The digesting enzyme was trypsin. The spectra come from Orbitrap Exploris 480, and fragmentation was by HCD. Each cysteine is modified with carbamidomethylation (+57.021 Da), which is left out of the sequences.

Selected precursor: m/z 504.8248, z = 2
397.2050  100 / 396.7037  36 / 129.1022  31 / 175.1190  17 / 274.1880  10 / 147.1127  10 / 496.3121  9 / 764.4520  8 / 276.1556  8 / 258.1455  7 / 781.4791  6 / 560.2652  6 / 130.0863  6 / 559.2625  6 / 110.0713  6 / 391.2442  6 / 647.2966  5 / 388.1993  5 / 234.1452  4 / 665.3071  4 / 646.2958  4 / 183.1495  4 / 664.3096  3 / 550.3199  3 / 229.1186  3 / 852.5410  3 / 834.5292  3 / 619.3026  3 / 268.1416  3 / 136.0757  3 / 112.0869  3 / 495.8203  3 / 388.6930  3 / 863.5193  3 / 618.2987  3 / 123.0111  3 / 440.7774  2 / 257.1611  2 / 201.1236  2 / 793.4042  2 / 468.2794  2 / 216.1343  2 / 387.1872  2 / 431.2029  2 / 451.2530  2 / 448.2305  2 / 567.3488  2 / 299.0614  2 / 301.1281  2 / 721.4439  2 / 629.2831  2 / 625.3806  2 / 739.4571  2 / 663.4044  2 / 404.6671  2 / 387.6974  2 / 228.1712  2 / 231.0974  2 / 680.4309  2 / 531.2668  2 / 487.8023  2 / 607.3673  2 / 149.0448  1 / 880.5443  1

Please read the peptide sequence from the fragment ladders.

Given a precursor m/z of 504.8248 and a charge of 2+, the neutral mass equals 1007.635 Da.

y series, read from the C-terminus, starting from water plus a proton (19.018):
y1 175.1190: +156.1012 = R
y3 468.2794: +293.1604 = possibly H + R
y4 567.3488: +99.0694 = V
y5 680.4309: +113.0821 = L/I
y6 781.4791: +101.0482 = T
y7 880.5443: +99.0652 = V
Remaining mass between the last y ion and MH+: 128.10 = K

We read the b series from the N-terminus, starting from a proton (1.007):
b2 228.1712: +227.1639 = possibly K + V
b? 834.5292: +606.3580 = residues left unassigned
Remaining mass between the last b ion and MH+ - H2O: 156.10 = R

Reading, N- to C-terminus: KVTLV[293.1604 Da]R (unresolved stretches are given as masses). Any L could be I.

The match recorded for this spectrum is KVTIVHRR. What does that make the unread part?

293.1604 Da is HR, whose residues add up to 293.160.
Calculated mass 1007.635 Da; observed 1007.635 Da.

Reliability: very strong
Annotation:
y1+: 175.12
precursor-NH3++: 496.31
y6-NH3+: 764.45
y6+: 781.48
Imm-H: 110.07
y6++: 391.24
y4-NH3+: 550.32
b7+: 834.53
Imm-R-NH3: 112.09
precursor-H2O++: 495.82
y7-NH3+: 863.52
y7++: 440.78
y3+: 468.28
y3-NH3+: 451.25
y4+: 567.35
y5-NH3+: 663.40
b2+: 228.17
y5+: 680.43
y7+: 880.54